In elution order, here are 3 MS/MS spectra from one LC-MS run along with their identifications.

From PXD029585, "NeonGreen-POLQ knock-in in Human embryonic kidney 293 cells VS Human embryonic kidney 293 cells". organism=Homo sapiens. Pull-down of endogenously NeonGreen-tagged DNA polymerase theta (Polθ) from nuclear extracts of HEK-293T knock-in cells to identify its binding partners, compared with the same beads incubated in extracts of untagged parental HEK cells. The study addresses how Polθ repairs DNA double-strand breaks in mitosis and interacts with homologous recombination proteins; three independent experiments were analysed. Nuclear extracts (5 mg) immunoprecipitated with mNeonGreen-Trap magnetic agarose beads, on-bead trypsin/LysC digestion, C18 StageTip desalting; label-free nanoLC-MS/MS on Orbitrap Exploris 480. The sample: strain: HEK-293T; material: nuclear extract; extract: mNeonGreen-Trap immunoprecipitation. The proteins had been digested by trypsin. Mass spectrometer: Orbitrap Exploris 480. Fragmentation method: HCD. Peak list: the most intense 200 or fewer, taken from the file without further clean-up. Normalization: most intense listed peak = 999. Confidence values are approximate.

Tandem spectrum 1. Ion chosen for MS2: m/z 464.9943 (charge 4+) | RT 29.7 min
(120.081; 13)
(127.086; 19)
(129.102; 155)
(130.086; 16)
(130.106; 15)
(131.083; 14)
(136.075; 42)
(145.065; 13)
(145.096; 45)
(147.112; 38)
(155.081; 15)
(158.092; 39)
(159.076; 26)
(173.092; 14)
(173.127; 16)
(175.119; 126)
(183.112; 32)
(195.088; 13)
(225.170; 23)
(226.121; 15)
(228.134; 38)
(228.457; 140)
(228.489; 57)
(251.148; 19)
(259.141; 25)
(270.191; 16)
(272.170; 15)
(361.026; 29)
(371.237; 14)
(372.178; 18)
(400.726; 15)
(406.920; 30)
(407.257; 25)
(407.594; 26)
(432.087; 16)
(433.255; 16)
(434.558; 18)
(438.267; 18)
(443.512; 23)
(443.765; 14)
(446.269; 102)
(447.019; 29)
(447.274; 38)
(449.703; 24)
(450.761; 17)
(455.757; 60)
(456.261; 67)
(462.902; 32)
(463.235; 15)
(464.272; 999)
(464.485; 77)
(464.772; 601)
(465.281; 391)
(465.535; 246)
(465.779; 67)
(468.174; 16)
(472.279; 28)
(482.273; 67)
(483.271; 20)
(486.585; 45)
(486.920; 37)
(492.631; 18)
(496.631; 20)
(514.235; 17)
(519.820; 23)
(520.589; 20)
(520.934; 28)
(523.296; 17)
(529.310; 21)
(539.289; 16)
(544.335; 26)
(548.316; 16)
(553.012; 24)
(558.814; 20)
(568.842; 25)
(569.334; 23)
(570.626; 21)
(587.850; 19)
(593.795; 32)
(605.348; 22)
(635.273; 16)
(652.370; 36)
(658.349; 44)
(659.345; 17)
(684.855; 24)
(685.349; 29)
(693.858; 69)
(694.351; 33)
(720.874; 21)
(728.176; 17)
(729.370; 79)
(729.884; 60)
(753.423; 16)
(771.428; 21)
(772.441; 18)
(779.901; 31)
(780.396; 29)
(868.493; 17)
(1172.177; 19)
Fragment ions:
| m/z | ion |
|---|---|
| 175.119 | y1 +R |
| 272.170 | y2 +P |
| 400.726 | y6²⁺ |
| 593.795 | y9²⁺ +EQE |
| 693.858 | y11²⁺ +SL |
| 462.902 | y11³⁺ |
| 729.370 | y12²⁺ +A |
| 486.585 | y12³⁺ |
| 779.901 | y13²⁺ +T |
| 228.134 | b2 +LN |
| 158.092 | y1-NH3 |
| 684.855 | y11-H2O²⁺ |
| 685.349 | y11-NH3²⁺ |
| 720.874 | y12-NH3²⁺ |
| 463.235 | y11³⁺ isotope |
| 486.920 | y12³⁺ isotope |
| 780.396 | y13²⁺ isotope |
Interpretation: LNATASLEQERSERPR (prob. 99%)
Matched intensity: 13%
Likely co-fragmented peptide: RLPDGLTR (2+, m/z 464.27): b2 270.191, y4 446.269, b4 482.273, b5 539.289, b6 652.370, y6 658.349, b7 753.423, y7 771.428

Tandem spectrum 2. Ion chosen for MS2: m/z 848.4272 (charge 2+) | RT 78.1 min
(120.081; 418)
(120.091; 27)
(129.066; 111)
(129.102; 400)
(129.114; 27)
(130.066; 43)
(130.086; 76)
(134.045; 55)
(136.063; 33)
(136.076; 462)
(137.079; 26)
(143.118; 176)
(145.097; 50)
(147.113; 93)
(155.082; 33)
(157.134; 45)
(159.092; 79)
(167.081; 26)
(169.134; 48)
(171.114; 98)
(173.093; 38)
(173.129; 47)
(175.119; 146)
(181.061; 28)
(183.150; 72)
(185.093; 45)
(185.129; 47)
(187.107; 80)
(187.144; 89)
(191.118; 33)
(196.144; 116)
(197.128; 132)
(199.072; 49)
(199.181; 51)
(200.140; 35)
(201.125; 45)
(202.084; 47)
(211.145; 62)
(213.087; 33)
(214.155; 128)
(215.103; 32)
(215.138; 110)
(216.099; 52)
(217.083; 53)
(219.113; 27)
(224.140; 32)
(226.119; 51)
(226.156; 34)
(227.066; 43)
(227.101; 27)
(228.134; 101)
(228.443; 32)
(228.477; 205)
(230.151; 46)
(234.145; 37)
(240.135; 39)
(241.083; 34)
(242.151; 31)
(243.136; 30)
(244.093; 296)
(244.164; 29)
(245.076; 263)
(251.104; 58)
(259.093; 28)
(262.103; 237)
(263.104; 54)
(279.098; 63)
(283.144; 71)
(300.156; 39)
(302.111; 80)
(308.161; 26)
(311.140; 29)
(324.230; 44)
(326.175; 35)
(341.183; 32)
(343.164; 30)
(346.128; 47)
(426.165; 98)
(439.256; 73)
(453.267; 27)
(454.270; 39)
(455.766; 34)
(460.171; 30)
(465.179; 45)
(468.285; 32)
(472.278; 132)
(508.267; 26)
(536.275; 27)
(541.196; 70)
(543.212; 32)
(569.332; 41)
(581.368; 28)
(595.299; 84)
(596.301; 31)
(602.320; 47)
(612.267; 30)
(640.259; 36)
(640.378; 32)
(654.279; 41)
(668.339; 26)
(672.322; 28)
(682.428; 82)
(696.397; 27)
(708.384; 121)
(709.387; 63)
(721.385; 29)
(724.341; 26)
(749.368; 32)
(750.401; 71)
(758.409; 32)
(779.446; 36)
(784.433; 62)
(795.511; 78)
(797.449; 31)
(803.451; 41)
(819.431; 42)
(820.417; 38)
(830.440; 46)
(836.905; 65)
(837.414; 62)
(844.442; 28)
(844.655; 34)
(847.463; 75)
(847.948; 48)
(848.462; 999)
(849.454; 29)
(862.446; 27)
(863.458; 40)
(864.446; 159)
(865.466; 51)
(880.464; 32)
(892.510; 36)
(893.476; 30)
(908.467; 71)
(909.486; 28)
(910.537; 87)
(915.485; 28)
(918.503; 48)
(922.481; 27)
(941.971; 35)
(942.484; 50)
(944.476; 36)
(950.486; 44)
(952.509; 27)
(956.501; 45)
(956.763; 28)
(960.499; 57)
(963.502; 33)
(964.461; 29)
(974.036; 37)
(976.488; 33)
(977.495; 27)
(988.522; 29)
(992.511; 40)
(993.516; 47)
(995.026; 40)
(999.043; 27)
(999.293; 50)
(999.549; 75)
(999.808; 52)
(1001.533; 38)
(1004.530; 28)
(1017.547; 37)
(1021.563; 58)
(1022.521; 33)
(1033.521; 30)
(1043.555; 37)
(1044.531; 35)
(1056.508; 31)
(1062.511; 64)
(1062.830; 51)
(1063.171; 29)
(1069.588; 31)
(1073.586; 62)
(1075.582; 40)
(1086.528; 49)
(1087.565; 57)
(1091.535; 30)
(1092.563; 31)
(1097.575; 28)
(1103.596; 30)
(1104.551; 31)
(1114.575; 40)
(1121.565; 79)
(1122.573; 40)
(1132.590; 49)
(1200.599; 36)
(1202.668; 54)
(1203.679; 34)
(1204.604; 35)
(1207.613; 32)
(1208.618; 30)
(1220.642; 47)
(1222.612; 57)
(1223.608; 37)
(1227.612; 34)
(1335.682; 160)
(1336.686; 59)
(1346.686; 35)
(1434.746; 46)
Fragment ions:
| m/z | ion |
|---|---|
| 134.045 | y1 +D |
| 262.103 | y2 +Q |
| 215.138 | b2 +IT |
| 472.278 | b4 +KE |
| 569.332 | b5 +P |
| 795.511 | b7 +II |
| 910.537 | b8 +D |
| 455.766 | b8²⁺ |
| 1073.586 | b9 +Y |
| 1220.642 | b10 +F |
| 1335.682 | b11 +D |
| 668.339 | b11²⁺ |
| 1434.746 | b12 +V |
| 244.093 | y2-H2O |
| 245.076 | y2-NH3 |
| 343.164 | y3-H2O |
| 197.128 | b2-H2O |
| 454.270 | b4-H2O |
| 892.510 | b8-H2O |
| 1202.668 | b10-H2O |
| 602.320 | b10-NH3²⁺ |
| 187.144 | a2 |
| 324.230 | int. PII |
| 426.165 | int. DYF |
| 439.256 | int. PIID |
| 468.285 | int. KEPI |
| 541.196 | int. DYFD |
| 120.081 | imm F |
| 136.076 | imm Y |
| 137.079 | imm Y isotope |
| 263.104 | y2 isotope |
| 1203.679 | b10-H2O isotope |
| 1336.686 | b11 isotope |
Interpretation: ITKEPIIDYFDVQD (prob. 99%)
Matched intensity: 27%

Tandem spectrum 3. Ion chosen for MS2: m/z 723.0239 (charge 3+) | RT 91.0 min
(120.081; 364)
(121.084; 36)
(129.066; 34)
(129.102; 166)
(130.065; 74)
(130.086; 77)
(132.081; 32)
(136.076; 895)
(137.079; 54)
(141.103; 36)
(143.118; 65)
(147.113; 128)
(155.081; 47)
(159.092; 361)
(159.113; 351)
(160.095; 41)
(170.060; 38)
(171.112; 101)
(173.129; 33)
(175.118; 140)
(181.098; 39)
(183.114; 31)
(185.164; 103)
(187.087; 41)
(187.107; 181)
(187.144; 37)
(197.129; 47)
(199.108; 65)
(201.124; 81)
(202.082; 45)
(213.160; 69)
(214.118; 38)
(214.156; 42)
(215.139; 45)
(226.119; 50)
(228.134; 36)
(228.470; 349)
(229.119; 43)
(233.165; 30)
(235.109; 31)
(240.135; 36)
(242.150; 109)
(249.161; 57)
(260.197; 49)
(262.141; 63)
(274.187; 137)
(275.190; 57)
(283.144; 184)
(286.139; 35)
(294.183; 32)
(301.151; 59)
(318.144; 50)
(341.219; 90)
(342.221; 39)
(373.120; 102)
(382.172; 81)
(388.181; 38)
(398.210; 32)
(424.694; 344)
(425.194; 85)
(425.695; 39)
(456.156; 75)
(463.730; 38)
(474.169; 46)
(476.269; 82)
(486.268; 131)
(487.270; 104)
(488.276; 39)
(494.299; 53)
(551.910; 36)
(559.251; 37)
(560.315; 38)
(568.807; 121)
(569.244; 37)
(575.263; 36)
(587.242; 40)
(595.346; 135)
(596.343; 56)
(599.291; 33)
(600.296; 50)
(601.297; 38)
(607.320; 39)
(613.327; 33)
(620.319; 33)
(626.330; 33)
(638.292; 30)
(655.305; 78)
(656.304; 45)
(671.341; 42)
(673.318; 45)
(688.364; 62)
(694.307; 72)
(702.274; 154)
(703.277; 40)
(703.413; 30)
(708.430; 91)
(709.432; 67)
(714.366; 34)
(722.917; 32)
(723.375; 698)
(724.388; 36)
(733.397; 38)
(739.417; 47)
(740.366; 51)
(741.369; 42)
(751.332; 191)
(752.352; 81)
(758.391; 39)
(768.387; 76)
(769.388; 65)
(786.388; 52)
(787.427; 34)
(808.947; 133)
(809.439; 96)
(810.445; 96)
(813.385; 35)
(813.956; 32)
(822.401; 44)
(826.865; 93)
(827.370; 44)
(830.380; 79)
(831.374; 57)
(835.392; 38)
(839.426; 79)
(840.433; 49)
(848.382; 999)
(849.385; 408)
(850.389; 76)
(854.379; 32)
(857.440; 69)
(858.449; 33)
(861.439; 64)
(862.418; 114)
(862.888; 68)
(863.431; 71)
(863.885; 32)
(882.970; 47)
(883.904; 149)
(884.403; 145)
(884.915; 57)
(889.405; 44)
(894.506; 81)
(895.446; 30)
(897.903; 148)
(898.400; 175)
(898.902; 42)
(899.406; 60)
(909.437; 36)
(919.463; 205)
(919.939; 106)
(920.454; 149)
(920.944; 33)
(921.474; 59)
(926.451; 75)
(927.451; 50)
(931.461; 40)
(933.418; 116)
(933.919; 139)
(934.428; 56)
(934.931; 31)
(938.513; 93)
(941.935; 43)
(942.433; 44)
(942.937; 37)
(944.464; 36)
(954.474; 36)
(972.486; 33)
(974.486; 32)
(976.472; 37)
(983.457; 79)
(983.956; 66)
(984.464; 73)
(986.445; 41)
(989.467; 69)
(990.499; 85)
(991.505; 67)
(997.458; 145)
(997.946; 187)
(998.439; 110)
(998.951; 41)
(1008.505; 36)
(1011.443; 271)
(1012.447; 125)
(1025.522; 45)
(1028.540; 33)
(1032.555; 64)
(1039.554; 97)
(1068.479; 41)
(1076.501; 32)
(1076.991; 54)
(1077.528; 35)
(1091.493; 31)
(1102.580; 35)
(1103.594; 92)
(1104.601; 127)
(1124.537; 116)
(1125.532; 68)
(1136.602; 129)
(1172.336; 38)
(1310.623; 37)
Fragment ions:
| m/z | ion |
|---|---|
| 147.113 | y1 +K |
| 262.141 | y2 +D |
| 476.269 | y4 +TL |
| 694.307 | y6 +CD |
| 751.332 | y7 +G |
| 848.382 | y8 +P |
| 424.694 | y8²⁺ |
| 1011.443 | y9 +Y |
| 1124.537 | y10 +L |
| 1310.623 | y12 +SV |
| 187.107 | b2 +SV |
| 301.151 | b3 +N |
| 388.181 | b4 +S |
| 673.318 | b7 +LDG |
| 786.388 | b8 +L |
| 857.440 | b9 +A |
| 944.464 | b10 +S |
| 129.102 | y1-H2O |
| 130.086 | y1-NH3 |
| 830.380 | y8-H2O |
| 283.144 | b3-H2O |
| 655.305 | b7-H2O |
| 768.387 | b8-H2O |
| 839.426 | b9-H2O |
| 926.451 | b10-H2O |
| 1025.522 | b11-H2O |
| 159.113 | a2 |
| 242.150 | int. GLA |
| 286.139 | int. LDG |
| 318.144 | int. YPG |
| 373.120 | int. PGCD |
| 136.076 | imm Y |
| 137.079 | imm Y isotope |
| 425.194 | y8²⁺ isotope |
| 425.695 | y8²⁺ 2nd isotope |
| 656.304 | b7-H2O isotope |
| 769.388 | b8-H2O isotope |
| 840.433 | b9-H2O isotope |
| 849.385 | y8 isotope |
| 850.389 | y8 2nd isotope |
| 858.449 | b9 isotope |
| 927.451 | b10-H2O isotope |
| 1012.447 | y9 isotope |
| 1125.532 | y10 isotope |
Interpretation: SVNSLDGLASVLYPGCDTLDK (prob. 99%)
Matched intensity: 36%